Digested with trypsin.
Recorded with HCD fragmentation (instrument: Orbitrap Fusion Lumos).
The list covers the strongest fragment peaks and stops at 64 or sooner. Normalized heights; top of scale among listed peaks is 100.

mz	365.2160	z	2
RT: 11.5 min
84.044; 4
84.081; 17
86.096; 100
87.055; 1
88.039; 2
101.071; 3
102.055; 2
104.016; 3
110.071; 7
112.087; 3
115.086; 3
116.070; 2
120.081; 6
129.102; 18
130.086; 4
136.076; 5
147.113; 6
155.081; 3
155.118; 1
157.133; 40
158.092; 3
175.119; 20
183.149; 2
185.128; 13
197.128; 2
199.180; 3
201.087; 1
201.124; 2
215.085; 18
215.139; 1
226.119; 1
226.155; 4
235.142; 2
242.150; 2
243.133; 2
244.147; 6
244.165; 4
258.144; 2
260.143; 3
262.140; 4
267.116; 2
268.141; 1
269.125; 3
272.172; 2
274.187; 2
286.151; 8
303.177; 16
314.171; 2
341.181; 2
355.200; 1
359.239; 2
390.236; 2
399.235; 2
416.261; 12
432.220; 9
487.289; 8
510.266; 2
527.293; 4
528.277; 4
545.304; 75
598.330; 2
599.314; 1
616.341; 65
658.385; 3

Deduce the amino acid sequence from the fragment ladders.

The precursor's neutral mass is 728.417 Da, given m/z 365.2160 and charge 2+.

Reading from the C-terminal end, the y series starts at water plus a proton (19.018):
y1 175.119: +156.101 = R
y2 274.187: +99.068 = V
y4 416.261: +142.074 = maybe A + A
y5 545.304: +129.043 = E
y6 658.385: +113.081 = L/I
Going from the last y ion to the whole peptide (MH+): 71.04 = A

Series: b; read from: N-terminus; start: a proton (1.007):
b2 185.128: +184.121 = a gap that may be A + L/I (this step gives no order)
b3 314.171: +129.043 = E

What the steps support is ALE<142.074>VR; they leave the rest open. L = Leu or Ile.

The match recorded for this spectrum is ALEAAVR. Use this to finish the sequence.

Gap 142.074 -> AA (142.074)
Calculated mass 728.418 Da; observed 728.417 Da.

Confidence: 0.95
Labelled peaks: imm(E-18) 84.044, imm(L/I) 86.096, imm(E) 102.055, imm(R-17) 112.087, a2 157.133, y1-17 158.092, y1 175.119, b2 185.128, EA internal 201.087, LE-28 internal 215.139, AAV internal 242.150, LE internal 243.133, y2 274.187, b3 314.171, y4-17 399.235, y4 416.261, y5-18 527.293, y5-17 528.277, y5 545.304, y6 658.385